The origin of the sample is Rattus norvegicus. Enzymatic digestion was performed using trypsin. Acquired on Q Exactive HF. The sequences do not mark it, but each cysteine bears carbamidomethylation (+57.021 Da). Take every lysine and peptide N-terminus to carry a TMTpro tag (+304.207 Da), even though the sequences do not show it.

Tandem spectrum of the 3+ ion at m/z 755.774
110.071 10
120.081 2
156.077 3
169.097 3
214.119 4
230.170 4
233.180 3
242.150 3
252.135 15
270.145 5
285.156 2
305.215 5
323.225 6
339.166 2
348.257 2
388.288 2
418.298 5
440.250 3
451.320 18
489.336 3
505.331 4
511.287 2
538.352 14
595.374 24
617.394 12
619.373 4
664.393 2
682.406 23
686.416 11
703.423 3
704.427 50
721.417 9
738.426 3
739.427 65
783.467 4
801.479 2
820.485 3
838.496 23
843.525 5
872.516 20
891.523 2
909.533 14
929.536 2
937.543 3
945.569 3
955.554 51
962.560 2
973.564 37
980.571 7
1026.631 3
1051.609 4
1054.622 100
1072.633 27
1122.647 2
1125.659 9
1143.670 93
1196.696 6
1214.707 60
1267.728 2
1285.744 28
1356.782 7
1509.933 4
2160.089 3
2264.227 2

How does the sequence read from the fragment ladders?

Precursor: m/z 755.774; charge: 3+; neutral mass: 2264.300 Da.

Stepping through the y ions from the C-terminus, beginning from water plus a proton (19.018):
y1 451.320: +432.302 = K(+304.21)
y2 538.352: +87.032 = S
y3 595.374: +57.022 = G
y4 682.406: +87.032 = S
y5 739.427: +57.021 = G
y6 838.496: +99.069 = V
y7 909.533: +71.037 = A
y8 980.571: +71.038 = A
y9 1051.609: +71.038 = A
y10 1122.647: +71.038 = A
MH+ exceeds the last y ion by 1142.66, corresponding to an open gap

b series from the N-terminal end, starting value H+ (1.007):
b1 418.298: +417.291 = L/I with the terminal +304.21
b2 489.336: +71.038 = A
b? 617.394: +128.058 = a gap, perhaps Q, or A + G
b? 704.427: +87.033 = S
b? 801.479: +97.052 = P
b? 872.516: +71.037 = A
b? 973.564: +101.048 = T
b? 1072.633: +99.069 = V
b? 1143.670: +71.037 = A
b? 1214.707: +71.037 = A
b? 1285.744: +71.037 = A
b? 1356.782: +71.038 = A

Sequence with mass gaps: LA[gap 128.058]SPATVAAAAAVGSGSK. Each L may be isoleucine.

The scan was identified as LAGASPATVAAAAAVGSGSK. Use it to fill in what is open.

128.058: GA, 128.059 by calculation
The whole peptide comes to 2264.299 Da, against 2264.300 measured.

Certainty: 0.99
Explained peaks:
y1: 451.320
y2: 538.352
y3: 595.374
y4: 682.406
y5: 739.427
y6: 838.496
y7: 909.533
y8: 980.571
y9: 1051.609
y10: 1122.647
b1: 418.298
b2: 489.336
b4: 617.394
b5: 704.427
b6: 801.479
b7: 872.516
b8: 973.564
b9: 1072.633
b10: 1143.670
b11: 1214.707
b12: 1285.744
b13: 1356.782
y4-H2O: 664.393
y5-H2O: 721.417
y6-H2O: 820.485
y7-H2O: 891.523
y8-H2O: 962.560
b5-H2O: 686.416
b6-H2O: 783.467
b8-H2O: 955.554
b9-H2O: 1054.622
b10-H2O: 1125.659
b11-H2O: 1196.696
b12-H2O: 1267.728
a8: 945.569
int PA: 169.097
int AAA: 214.119
int VAA: 242.150
int PAT-H2O: 252.135
int PAT: 270.145
int AAAA: 285.156
int PATVA: 440.250
int PATVAA: 511.287
cleaved tag: 305.215